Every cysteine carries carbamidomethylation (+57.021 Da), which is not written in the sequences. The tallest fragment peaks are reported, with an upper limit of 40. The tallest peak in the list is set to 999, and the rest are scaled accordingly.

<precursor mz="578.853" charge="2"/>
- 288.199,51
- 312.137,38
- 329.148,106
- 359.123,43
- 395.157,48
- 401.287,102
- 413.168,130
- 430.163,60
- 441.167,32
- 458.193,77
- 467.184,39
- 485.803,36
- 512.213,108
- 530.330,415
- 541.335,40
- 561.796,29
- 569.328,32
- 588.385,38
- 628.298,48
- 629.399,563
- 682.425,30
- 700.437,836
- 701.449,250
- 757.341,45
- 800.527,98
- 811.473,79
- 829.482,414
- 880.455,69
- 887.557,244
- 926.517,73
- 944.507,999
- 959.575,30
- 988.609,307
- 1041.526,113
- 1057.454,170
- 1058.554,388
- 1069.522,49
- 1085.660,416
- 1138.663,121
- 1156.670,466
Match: APTSVLVQTLK, high, 99%
Formula: C52H93N13O16
Calculated mass: 1155.6863 Da
Matched intensity: 20%
Bond coverage: 6 of 10
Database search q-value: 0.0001
Annotation:
- 288.199,51 <?>
- 312.137,38 <?>
- 329.148,106 <?>
- 359.123,43 <?>
- 395.157,48 <?>
- 401.287,102 <?>
- 413.168,130 <?>
- 430.163,60 <?>
- 441.167,32 <?>
- 458.193,77 <?>
- 467.184,39 <?>
- 485.803,36 <y9-H2O(2+)>
- 512.213,108 <?>
- 530.330,415 <?>
- 541.335,40 <a6>
- 561.796,29 <?>
- 569.328,32 <b6>
- 588.385,38 <?>
- 628.298,48 <?>
- 629.399,563 <?>
- 682.425,30 <?>
- 700.437,836 <?>
- 701.449,250 <y6>
- 757.341,45 <?>
- 800.527,98 <y7>
- 811.473,79 <?>
- 829.482,414 <?>
- 880.455,69 <?>
- 887.557,244 <y8>
- 926.517,73 <?>
- 944.507,999 <?>
- 959.575,30 <?>
- 988.609,307 <y9>
- 1041.526,113 <?>
- 1057.454,170 <?>
- 1058.554,388 <?>
- 1069.522,49 <?>
- 1085.660,416 <y10>
- 1138.663,121 <?>
- 1156.670,466 <?>
Further peaks fit a co-eluting peptide: VNDEAVELLR, charge 2, m/z 579.31; its peaks: b3 329.148, y3 401.287, y4 530.330, b6 628.298, y5 629.399, y6 700.437, b7 757.341, y7 829.482, y8 944.507, y9 1058.554

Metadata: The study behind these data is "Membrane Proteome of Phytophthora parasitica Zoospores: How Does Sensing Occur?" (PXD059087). Source organism: Phytophthora nicotianae. Recorded for this sample: material: zoospore flagella membrane fraction; time: zoospore stage; medium: V8 liquid medium, then 2% water agar for 7 days, zoospores released in water; extract: membrane-enriched (Mem-PER), SDS-PAGE gel band in-gel tryptic digest. Protein digestion was performed with trypsin. The instrument used was timsTOF Pro.